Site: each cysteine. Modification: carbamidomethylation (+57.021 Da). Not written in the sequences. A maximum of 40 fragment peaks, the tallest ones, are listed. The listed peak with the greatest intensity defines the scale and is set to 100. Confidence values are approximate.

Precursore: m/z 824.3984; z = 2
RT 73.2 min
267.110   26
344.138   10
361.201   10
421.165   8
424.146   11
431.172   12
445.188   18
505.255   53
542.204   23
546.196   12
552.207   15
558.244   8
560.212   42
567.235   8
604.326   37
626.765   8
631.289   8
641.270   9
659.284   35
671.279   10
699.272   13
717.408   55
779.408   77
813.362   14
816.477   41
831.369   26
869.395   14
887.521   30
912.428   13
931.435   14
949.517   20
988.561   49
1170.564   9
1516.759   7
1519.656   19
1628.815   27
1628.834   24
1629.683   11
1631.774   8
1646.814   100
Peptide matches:
  MYEQFGIPGLMAYK, likely
Neutral mass: 1646.782 Da
Assigned peaks: a2 267.110, b3 424.146, b4 552.207, a5 671.279, b5 699.272, y7 779.408, b7 869.395, y9 949.517, y13 1516.759

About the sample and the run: Proteolysis was carried out with trypsin.